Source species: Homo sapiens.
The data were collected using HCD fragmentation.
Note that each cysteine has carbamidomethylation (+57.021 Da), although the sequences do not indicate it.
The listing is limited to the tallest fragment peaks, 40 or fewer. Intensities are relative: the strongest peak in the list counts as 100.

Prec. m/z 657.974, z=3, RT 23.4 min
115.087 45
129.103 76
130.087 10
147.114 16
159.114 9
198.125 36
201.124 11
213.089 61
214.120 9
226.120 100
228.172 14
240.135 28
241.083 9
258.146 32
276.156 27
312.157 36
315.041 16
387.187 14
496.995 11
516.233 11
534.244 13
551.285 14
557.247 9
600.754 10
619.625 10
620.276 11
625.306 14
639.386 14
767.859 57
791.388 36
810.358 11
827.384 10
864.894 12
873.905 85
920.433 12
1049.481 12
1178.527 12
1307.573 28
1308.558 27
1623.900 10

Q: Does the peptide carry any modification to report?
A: No.

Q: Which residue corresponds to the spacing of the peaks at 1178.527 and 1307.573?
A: Subtraction gives 129.046, which matches the residue mass of glutamate (E) (129.043).

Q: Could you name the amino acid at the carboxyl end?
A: The residue is lysine (K).

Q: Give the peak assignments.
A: 147.114: y1+ +K | 276.156: y2+ +E | 534.244: y4+ +EE | 791.388: y6+ +EK | 920.433: y7+ +E | 1049.481: y8+ +E | 1178.527: y9+ +E | 1307.573: y10+ +E | 767.859: y12++ +VK | 873.905: y14++ +PD | 226.120: b2+ +PQ | 129.103: y1-H2O+ | 130.087: y1-NH3+ | 258.146: y2-H2O+ | 387.187: y3-H2O+ | 516.233: y4-H2O+ | 864.894: y14-H2O++ | 198.125: a2+ | 213.089: internal-PD | 228.172: internal-VK | 312.157: internal-PDV

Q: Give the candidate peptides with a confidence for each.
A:
#1 PQPDVKEEEEEKEEEK | 0.99